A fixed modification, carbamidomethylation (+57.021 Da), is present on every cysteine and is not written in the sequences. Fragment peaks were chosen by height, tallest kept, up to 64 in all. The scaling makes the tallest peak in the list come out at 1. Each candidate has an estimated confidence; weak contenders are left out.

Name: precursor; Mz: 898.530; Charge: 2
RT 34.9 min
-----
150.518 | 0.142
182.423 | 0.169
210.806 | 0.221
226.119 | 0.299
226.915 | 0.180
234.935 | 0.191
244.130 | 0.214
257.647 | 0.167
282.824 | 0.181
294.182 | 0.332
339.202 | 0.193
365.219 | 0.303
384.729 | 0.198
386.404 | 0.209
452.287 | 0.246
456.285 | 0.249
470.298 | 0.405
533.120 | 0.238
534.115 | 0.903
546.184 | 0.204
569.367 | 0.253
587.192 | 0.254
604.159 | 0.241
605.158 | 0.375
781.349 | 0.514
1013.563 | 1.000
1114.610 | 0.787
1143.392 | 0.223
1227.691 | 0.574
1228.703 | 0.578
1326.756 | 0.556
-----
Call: IDKIVITPIAANAESIK (0.90)
Molecular formula: C81H142N20O25; Matched intensity: 46%; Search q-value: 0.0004; Source protein: Uncharacterized protein (Fjoh_2059, A5FI83); Stretches of unproven order: I1-I4, P8-K17
Ions assigned:
1013.56  y10
1114.61  y11 +T
1227.69  y12 +I
1326.76  y13 +V
470.30  b4
569.37  b5 +V
339.20  b3-H2O
452.29  b4-H2O
456.29  int. DKIV
1228.70  y12 isotope

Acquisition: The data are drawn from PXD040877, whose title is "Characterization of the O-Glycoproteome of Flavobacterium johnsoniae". In terms of species, the sample is from Flavobacterium johnsoniae UW101. Experimental condition: strain: UW101; extract: SDS-PAGE gel bands, trypsin digest. For digestion, trypsin was used. Run on Orbitrap Fusion Lumos.